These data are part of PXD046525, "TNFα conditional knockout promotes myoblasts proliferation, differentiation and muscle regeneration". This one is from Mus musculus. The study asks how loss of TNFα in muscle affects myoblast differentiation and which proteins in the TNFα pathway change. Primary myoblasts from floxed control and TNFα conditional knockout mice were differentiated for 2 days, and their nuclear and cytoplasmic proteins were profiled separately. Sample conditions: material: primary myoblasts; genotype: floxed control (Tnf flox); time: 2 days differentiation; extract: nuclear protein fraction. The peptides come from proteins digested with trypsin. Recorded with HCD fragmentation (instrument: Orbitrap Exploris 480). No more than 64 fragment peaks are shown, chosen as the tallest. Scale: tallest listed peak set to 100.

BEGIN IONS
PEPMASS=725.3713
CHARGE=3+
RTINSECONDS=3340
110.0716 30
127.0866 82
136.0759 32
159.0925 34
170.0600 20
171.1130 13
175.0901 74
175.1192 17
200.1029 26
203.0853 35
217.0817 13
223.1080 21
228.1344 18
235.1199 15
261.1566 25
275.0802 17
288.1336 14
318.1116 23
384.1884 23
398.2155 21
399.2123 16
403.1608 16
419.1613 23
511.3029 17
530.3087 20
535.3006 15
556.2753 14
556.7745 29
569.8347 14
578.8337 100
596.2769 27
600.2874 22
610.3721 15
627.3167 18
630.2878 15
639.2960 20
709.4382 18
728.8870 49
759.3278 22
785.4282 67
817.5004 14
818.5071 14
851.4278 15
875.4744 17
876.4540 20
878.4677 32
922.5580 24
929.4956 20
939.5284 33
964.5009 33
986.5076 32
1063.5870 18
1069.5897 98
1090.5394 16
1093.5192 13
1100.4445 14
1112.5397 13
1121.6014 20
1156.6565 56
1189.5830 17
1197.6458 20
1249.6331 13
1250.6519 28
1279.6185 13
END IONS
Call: AMDTWLNADPHNVVVLHNK (prob. 90%)
Molecular formula: C96H148N28O28S
Calculated mass: 2173.0739 Da
Share of listed intensity explained: 46%
Bond coverage: 13 of 18
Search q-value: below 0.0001
Protein: Tensin-1 (Tns1, E9Q0S6)
Protein's organism: Mus musculus
Precursor neutral mass: 2173.092 Da
Residues the ladder does not order: A1-M2, N7-D9, N12-V13, N18-K19
Marked peaks:
110.0716  imm(H)
159.0925  imm(W)
175.0901  a2
203.0853  b2
217.0817  internal DT
228.1344  internal LN
235.1199  internal PH
261.1566  y2
288.1336  internal TW
318.1116  b3
398.2155  y3
403.1608  internal DTW
419.1613  b4
511.3029  y4
530.3087  y9 2+
578.8337  y10 2+
610.3721  y5
709.4382  y6
728.8870  y13 2+
785.4282  y14 2+
878.4677  y15 2+
922.5580  y8
986.5076  y17 2+
1156.6565  y10